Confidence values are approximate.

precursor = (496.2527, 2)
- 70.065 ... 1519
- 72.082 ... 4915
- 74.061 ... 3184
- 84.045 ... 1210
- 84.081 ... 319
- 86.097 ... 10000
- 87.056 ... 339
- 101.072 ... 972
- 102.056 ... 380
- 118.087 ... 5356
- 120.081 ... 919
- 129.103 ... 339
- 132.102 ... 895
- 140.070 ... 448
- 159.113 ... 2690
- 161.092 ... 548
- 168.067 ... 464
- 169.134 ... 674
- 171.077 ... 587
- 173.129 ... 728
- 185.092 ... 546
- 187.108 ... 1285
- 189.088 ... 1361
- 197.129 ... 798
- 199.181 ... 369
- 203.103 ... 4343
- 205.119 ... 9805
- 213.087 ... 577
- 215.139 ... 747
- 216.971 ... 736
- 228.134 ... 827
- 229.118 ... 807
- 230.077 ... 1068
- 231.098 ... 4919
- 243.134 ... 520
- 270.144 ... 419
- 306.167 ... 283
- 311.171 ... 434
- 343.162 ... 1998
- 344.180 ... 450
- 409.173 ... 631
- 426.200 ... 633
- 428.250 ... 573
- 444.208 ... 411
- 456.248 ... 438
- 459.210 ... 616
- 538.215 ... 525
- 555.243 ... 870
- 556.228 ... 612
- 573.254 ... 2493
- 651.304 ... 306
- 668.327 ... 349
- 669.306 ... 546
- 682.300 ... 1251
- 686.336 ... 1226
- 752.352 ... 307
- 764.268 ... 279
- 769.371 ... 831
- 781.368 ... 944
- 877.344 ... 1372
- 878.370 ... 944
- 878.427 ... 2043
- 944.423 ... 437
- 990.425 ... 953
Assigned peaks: 86.10 is imm(L/I), 205.12 is y2, 118.09 is y1, 231.10 is b2, 72.08 is imm(V), 203.10 is a2, 74.06 is a1, 573.25 is b5, 343.16 is int IDN, 189.09 is int TS, 187.11 is y2-H2O, 686.34 is b6, 84.05 is imm(E-H2O), 230.08 is int DN, 555.24 is b5-H2O, 769.37 is b7-H2O, 228.13 is int NL, 229.12 is int ID, 197.13 is int LT-H2O, 215.14 is int LT, 459.21 is b4, 556.23 is b5-NH3, 171.08 is int TS-H2O, 213.09 is b2-H2O, 161.09 is int TS-CO, 669.31 is b6-NH3, 243.13 is int EI, 344.18 is b3, 456.25 is int IDNL, 444.21 is int DNLT, 102.06 is imm(E), 668.33 is b6-H2O, 87.06 is imm(N), 306.17 is y3
Likeliest peptide: TEIDNLTSV 0.99
Modifications: none | Backbone bonds with an ion: 7 of 8 | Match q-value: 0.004 | From protein: Cytohesin-3 (CYTH3, O43739) | Location: 50-58 | Measured neutral mass: 990.491 Da | Order not shown by the fragments: T1-E2

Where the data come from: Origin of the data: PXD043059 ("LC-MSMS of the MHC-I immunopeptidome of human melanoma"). This sample is of Homo sapiens origin. Experimental condition: extract: MHC class I immunoprecipitated peptides. Enzyme field: none; sample not digested. Recorded on orbitrap.